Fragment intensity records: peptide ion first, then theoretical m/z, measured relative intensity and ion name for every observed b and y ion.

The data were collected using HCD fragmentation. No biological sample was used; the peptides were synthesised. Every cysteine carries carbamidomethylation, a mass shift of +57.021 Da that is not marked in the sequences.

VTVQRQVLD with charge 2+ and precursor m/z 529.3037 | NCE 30
134.045 = 12 = y1
201.123 = 73 = b2
247.129 = 66 = y2
292.679 = 5 = b5²⁺
346.197 = 2 = y3
356.709 = 55 = b6²⁺
406.243 = 32 = b7²⁺
428.250 = 2 = b4
429.246 = 11 = y7²⁺
462.785 = 4 = b8²⁺
474.256 = 2 = y4
479.769 = 4 = y8²⁺
584.352 = 12 = b5
630.357 = 24 = y5
712.410 = 54 = b6
758.416 = 53 = y6
811.478 = 100 = b7
857.484 = 94 = y7
924.562 = 7 = b8
958.532 = 36 = y8

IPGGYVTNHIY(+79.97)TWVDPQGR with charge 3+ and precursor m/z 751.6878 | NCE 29
175.119 = 10 = y1
211.144 = 12 = b2
457.252 = 100 = y4
470.238 = 17 = b9²⁺
572.279 = 24 = y5
648.295 = 9 = b11²⁺
657.798 = 6 = y10²⁺
671.347 = 16 = y6
698.818 = 6 = b12²⁺
791.858 = 2 = b13²⁺
833.872 = 15 = y13²⁺
857.426 = 15 = y7
883.406 = 15 = y14²⁺
898.906 = 7 = b15²⁺
939.468 = 7 = b9
958.474 = 18 = y8
964.938 = 2 = y15²⁺
993.449 = 11 = y16²⁺
1021.960 = 49 = y17²⁺
1070.486 = 29 = y18²⁺
1201.504 = 18 = y9
1314.588 = 4 = y10

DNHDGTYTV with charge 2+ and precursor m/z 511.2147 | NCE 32
110.071 = 37 = immonium H
118.086 = 68 = y1
219.134 = 100 = y2
230.077 = 5 = b2
367.136 = 31 = b3
452.675 = 12 = b8²⁺
482.163 = 34 = b4
539.184 = 18 = b5
640.232 = 72 = b6
803.295 = 50 = b7
904.343 = 15 = b8

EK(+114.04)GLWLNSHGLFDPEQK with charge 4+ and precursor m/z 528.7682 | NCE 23
147.113 = 2 = y1
251.137 = 25 = y4²⁺
271.650 = 2 = b4²⁺
275.171 = 6 = y2
308.650 = 5 = y5²⁺
364.690 = 8 = b5²⁺
372.188 = 4 = b2
382.185 = 2 = y6²⁺
404.214 = 2 = y3
421.232 = 5 = b6²⁺
429.209 = 1 = b3
462.233 = 11 = y12³⁺
501.267 = 68 = y4
535.767 = 8 = y9²⁺
537.935 = 2 = b13³⁺
542.293 = 12 = b4
579.283 = 10 = y10²⁺
616.294 = 11 = y5
618.810 = 3 = b10²⁺
636.304 = 100 = y11²⁺
661.674 = 2 = y16³⁺
675.352 = 22 = b11²⁺
692.846 = 91 = y12²⁺
728.373 = 29 = b5
748.886 = 7 = b12²⁺
763.362 = 5 = y6
785.886 = 40 = y13²⁺
806.399 = 12 = b13²⁺
841.457 = 3 = b6
933.468 = 4 = y8

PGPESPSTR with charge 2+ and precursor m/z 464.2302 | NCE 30
155.081 = 28 = b2
175.119 = 6 = y1
252.134 = 2 = b3
381.177 = 9 = b4
387.193 = 100 = y7²⁺
415.704 = 16 = y8²⁺
460.251 = 39 = y4
468.209 = 3 = b5
547.283 = 63 = y5
676.326 = 28 = y6
773.379 = 40 = y7
830.400 = 91 = y8

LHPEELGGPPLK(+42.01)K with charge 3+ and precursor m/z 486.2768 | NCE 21
147.113 = 13 = y1
251.150 = 9 = b2
303.648 = 2 = b5²⁺
312.708 = 100 = y5²⁺
317.218 = 4 = y2
341.218 = 29 = y6²⁺
360.190 = 7 = b6²⁺
369.729 = 18 = y7²⁺
388.701 = 17 = b7²⁺
417.211 = 19 = b8²⁺
426.271 = 4 = y8²⁺
430.302 = 2 = y3
465.738 = 5 = b9²⁺
527.355 = 68 = y4
603.840 = 17 = y11²⁺
606.288 = 37 = b5
624.408 = 43 = y5
655.859 = 12 = b12²⁺
681.429 = 14 = y6
719.372 = 20 = b6
738.451 = 33 = y7
776.394 = 17 = b7
833.415 = 62 = b8

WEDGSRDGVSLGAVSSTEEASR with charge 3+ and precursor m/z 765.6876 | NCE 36
175.119 = 21 = y1
262.151 = 2 = y2
316.129 = 3 = b2
333.188 = 16 = y3
462.231 = 16 = y4
545.233 = 2 = b10²⁺
591.273 = 16 = y5
630.286 = 4 = b12²⁺
665.805 = 2 = b13²⁺
692.321 = 19 = y6
779.353 = 36 = y7
866.385 = 100 = y8
903.359 = 9 = b8
932.953 = 15 = y19²⁺
965.453 = 29 = y9
990.467 = 14 = y20²⁺
1002.428 = 8 = b9
1036.491 = 12 = y10
1054.988 = 9 = y21²⁺
1089.460 = 9 = b10
1093.512 = 35 = y11
1259.565 = 9 = b12
1330.602 = 12 = b13